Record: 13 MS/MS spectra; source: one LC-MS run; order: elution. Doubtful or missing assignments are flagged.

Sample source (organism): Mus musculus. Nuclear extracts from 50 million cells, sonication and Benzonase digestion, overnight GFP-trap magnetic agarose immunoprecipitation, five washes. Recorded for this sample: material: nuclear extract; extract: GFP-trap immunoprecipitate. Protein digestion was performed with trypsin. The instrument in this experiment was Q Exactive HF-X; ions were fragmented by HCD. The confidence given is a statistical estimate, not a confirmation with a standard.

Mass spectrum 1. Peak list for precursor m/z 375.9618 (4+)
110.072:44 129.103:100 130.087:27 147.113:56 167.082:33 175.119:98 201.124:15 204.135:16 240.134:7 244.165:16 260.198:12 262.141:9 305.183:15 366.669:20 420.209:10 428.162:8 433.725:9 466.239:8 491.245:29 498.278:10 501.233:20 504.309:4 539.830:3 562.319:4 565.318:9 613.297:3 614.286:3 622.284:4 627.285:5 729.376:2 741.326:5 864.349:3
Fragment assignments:
110.072 imm(H)
129.103 y1-H2O+
130.087 y1-NH3+
147.113 y1+
204.135 y3++
260.198 y2+
491.245 b9++
565.318 b5+
Top candidate: KHIEGGMDLIFLK
Match confidence: 80%

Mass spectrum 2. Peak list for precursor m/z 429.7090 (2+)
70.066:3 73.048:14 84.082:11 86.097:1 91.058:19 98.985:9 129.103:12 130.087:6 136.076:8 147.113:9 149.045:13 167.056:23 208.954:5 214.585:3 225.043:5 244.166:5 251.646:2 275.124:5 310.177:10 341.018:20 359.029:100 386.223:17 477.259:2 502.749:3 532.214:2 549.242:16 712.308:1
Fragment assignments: no assignments
Top candidate: none found

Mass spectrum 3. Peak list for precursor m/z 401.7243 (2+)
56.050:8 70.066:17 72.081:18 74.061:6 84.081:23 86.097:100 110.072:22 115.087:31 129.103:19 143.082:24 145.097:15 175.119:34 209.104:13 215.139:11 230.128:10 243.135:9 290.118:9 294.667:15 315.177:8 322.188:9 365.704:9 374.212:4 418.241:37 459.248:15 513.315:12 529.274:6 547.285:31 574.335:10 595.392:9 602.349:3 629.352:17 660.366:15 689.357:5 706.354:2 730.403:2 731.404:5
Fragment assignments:
72.081 imm(V)
86.097 imm(L/I)
115.087 a2+
143.082 b2+
175.119 y1+
215.139 LE-CO internal
243.135 LE internal
418.241 y4+
529.274 y5-H2O+
547.285 y5+
660.366 y6+
731.404 y7+
Top candidate: AALEGVSR
Match confidence: 95%

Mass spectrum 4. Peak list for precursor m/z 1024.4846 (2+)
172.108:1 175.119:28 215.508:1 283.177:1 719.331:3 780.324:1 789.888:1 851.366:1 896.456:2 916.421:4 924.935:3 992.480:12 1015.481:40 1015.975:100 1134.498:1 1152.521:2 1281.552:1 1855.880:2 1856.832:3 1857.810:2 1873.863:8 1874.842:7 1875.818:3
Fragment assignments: no assignments
Top candidate: unidentified

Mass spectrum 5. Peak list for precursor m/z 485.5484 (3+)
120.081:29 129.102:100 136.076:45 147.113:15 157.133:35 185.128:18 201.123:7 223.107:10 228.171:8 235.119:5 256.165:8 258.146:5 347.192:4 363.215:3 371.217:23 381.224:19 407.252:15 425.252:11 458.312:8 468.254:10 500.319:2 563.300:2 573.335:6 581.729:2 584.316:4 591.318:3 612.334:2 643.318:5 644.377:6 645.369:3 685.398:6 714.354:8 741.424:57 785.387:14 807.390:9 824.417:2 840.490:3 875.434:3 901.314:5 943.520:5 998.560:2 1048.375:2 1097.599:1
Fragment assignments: no assignments
Top candidate: unidentified

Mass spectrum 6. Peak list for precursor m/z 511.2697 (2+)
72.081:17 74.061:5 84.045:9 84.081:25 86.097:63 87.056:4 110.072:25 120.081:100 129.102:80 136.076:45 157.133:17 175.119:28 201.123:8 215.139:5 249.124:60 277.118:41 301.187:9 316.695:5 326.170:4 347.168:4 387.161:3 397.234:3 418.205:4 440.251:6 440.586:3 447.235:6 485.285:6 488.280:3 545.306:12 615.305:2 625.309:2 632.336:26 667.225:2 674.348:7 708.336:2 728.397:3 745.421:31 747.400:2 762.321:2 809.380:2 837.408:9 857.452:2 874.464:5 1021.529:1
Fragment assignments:
72.081 imm(V)
84.045 imm(E-H2O)
84.081 imm(K-NH3)
86.097 imm(L/I)
87.056 imm(N)
120.081 imm(F)
129.102 y1-H2O+
201.123 LS internal
249.124 a2+
277.118 b2+
387.161 SGNQ internal
488.280 y4+
545.306 y5+
615.305 y6-NH3+
632.336 y6+
728.397 y7-NH3+
745.421 y7+
874.464 y8+
1021.529 parent+
Top candidate: FELSGNQVK
Match confidence: 90%

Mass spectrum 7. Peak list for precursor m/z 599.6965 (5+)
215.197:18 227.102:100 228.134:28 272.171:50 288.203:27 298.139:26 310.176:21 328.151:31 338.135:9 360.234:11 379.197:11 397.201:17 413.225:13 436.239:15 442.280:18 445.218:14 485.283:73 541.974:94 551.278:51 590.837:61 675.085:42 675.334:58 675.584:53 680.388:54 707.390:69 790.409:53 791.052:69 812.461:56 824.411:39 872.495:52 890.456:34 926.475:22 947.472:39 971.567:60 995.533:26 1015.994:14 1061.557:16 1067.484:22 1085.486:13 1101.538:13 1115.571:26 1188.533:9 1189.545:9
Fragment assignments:
298.139 b3+
310.176 y8+++
436.239 y12+++
442.280 y4+
790.409 y15++
824.411 y23+++
947.472 y18++
1015.994 y19++
Top candidate: APEPETPELHDAQGTDGHLAAMQRPVAR
Match confidence: 90%

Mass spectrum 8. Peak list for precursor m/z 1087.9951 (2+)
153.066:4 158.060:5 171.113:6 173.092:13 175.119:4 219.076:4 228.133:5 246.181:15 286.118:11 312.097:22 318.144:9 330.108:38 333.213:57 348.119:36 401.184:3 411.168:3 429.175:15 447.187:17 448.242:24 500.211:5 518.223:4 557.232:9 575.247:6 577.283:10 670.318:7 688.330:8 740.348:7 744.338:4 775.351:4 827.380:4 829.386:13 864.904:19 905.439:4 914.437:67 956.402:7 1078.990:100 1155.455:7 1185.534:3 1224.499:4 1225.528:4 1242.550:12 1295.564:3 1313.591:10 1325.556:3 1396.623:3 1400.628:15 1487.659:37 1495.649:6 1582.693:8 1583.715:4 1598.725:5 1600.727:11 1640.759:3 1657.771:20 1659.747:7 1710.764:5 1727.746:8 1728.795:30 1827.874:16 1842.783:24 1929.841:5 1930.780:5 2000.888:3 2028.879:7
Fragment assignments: no assignments
Top candidate: none found

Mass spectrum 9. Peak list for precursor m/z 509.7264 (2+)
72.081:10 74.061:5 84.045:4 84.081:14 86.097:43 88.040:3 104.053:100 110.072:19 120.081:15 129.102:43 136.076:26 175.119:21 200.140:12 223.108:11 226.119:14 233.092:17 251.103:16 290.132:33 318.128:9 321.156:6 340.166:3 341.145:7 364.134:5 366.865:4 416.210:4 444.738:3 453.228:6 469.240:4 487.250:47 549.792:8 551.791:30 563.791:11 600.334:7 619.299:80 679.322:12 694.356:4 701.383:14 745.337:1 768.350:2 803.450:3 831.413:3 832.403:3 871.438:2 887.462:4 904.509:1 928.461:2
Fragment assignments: no assignments
Top candidate: not identified

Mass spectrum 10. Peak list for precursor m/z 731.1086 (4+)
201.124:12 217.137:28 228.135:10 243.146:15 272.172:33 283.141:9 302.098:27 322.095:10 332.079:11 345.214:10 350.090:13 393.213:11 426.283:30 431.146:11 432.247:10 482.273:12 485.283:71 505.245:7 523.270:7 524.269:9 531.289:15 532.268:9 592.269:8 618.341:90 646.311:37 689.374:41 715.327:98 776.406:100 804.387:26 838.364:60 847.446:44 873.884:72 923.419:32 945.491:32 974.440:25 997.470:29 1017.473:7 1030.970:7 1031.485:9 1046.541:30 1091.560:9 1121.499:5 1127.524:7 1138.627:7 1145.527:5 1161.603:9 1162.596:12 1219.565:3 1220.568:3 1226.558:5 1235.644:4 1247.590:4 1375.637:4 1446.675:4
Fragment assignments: no assignments
Top candidate: unknown

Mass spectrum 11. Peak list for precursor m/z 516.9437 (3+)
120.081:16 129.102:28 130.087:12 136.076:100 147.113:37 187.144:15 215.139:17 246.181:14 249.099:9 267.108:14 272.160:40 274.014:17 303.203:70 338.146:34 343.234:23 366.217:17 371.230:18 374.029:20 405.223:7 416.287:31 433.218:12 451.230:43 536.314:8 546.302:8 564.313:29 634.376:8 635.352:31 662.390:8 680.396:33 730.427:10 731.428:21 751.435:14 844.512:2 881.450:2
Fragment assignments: no assignments
Top candidate: unassigned

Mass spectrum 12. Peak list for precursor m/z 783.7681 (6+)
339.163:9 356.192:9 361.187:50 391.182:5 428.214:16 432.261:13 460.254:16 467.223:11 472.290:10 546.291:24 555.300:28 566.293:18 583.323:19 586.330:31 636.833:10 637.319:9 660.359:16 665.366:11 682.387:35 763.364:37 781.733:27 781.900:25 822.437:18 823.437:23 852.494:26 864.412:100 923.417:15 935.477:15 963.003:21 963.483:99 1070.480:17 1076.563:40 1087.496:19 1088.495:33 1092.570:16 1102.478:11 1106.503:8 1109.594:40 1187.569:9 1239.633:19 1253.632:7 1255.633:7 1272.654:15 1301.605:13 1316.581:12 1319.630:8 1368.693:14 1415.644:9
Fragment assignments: no assignments
Top candidate: unidentified
Some peaks fit a peptide that may have been co-isolated: QQVQVVGLQEYLVTCADDVIK/3 at m/z 783.41, with b3+ 356.192, b5+ 583.323, y6+ 660.359, b6+ 682.387, y7+ 763.364, b8+ 852.494, y8+ 864.412, y9+ 963.483, y10+ 1076.563, b10+ 1109.594, y11+ 1239.633, b11+ 1272.654

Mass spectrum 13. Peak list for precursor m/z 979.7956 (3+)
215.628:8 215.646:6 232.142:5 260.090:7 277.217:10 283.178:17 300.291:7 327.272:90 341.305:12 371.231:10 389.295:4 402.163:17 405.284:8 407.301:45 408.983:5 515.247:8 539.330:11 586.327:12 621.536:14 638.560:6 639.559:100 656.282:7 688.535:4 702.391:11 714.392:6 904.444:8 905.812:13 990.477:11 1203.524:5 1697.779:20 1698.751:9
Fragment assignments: no assignments
Top candidate: unknown